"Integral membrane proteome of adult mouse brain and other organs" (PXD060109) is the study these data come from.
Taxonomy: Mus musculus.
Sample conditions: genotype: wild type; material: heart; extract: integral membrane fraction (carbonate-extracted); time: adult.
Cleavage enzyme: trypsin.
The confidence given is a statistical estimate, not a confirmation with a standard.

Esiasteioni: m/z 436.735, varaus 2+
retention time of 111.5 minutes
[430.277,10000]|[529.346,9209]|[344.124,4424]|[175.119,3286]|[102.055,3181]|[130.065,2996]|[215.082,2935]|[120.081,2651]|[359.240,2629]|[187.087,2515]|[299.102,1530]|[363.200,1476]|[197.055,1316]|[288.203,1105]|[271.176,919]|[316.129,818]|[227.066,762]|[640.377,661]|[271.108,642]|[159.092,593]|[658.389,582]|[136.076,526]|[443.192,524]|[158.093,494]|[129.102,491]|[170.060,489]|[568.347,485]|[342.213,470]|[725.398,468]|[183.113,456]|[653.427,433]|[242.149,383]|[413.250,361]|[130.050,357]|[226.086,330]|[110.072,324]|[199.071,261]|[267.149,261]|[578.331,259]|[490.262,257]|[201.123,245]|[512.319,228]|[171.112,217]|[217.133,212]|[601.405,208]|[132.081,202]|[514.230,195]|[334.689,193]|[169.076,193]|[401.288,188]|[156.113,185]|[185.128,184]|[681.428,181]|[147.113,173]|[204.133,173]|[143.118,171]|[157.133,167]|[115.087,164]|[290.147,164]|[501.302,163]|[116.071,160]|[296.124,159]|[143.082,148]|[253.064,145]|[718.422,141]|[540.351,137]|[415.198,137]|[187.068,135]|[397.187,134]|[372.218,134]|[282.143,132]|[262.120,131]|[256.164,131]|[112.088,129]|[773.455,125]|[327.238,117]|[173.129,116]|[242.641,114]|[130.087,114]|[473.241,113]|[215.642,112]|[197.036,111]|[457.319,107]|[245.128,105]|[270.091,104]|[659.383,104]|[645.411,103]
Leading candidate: (+27.99)-WEVAALR [fairly confident, 90%]
Theoretical neutral mass: 871.4552 Da
Matched intensity: 68%
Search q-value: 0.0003
Organism: Mus musculus
Observed mass: 871.455 Da
Stretches of unproven order: none
Explained peaks:
* 102.055 = imm. E
* 112.088 = imm. R-17
* 115.087 = int. AA-28
* 143.082 = int. AA
* 143.118 = int. VA-28
* 157.133 = int. AL-28
* 158.093 = y1-17
* 159.092 = imm. W
* 171.112 = int. VA
* 175.119 = y1
* 185.128 = int. AL
* 187.087 = a1
* 215.082 = b1
* 215.642 = y4^2
* 242.149 = int. VAA
* 256.164 = int. AAL
* 271.176 = y2-17
* 288.203 = y2
* 316.129 = a2
* 342.213 = y3-17
* 344.124 = b2
* 359.240 = y3
* 413.250 = y4-17
* 415.198 = a3
* 430.277 = y4
* 443.192 = b3
* 512.319 = y5-17
* 514.230 = b4
* 529.346 = y5
* 640.377 = y6-18
* 658.389 = y6